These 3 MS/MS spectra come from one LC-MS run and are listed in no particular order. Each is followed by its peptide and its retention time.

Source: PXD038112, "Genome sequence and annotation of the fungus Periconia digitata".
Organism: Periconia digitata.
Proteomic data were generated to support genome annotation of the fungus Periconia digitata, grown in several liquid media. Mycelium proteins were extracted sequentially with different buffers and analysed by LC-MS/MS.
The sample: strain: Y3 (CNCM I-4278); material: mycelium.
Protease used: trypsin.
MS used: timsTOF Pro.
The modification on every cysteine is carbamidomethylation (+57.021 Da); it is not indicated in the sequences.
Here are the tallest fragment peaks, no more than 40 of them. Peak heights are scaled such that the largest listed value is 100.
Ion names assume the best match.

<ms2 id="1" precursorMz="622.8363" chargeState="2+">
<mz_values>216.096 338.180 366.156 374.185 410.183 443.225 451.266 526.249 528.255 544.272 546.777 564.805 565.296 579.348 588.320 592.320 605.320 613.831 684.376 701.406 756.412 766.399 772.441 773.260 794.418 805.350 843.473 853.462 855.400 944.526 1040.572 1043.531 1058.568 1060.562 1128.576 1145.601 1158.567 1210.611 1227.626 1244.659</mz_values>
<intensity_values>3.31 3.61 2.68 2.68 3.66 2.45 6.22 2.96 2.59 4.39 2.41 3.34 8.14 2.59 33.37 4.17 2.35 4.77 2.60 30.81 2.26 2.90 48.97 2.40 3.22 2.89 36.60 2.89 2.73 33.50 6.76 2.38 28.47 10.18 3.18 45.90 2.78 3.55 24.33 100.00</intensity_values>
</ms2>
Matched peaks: y(2) +YR at 338.180, y(3) +L at 451.266, y(4) +H at 588.320, y(5) +L at 701.406, y(6) +A at 772.441, y(7) +A at 843.473, y(8) +T at 944.526, y(9) +N at 1058.568, y(10) +S at 1145.601, b(6) at 544.272, b(8) +LH at 794.418, y(5)-NH3 at 684.376, y(10)-NH3 at 1128.576, precursor-H2O^2 at 613.831, int. NT at 216.096
Putative peptide: VSNTAALHLYR
Assignment confidence: 99%
Recorded at 15.3 min

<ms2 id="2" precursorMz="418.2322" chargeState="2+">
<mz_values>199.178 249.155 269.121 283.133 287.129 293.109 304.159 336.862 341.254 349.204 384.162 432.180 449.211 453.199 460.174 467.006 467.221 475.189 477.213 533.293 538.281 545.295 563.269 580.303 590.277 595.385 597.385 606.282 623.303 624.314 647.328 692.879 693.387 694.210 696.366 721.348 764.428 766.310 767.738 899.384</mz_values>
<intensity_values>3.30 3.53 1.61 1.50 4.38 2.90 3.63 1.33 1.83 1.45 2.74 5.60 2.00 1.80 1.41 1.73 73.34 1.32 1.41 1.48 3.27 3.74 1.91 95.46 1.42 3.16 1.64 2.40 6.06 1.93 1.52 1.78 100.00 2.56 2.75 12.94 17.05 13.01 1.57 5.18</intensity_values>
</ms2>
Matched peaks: y(2) +ER at 304.159, y(3) +Y at 467.221, y(4) +I at 580.303, y(5) +L at 693.387, y(6) +A at 764.428, y(2)-NH3 at 287.129, y(3)-H2O at 449.211, int. YE at 293.109
Putative peptide: AALIYER
Assignment confidence: 99%
Recorded at 15.2 min

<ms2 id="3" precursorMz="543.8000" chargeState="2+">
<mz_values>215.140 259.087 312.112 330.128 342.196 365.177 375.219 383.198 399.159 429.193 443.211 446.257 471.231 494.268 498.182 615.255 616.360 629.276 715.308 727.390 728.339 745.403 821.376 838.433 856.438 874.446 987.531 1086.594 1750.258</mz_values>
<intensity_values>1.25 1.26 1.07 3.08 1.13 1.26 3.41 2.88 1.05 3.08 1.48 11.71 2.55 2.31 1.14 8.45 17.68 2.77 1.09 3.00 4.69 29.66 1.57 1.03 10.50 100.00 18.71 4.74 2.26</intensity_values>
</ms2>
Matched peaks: y(3) +DIK at 375.219, y(4) +A at 446.257, y(6) +AV at 616.360, y(7) +E at 745.403, y(8) +E at 874.446, y(9) +I at 987.531, y(9)^2 at 494.268, b(3) +VIE at 342.196, y(7)-H2O at 727.390, y(8)-H2O at 856.438, precursor at 1086.594, int. EEA at 330.128, int. EEAV at 429.193, int. IEEA at 443.211
Putative peptide: VIEEAVADIK
Assignment confidence: 99%
Recorded at 22.4 min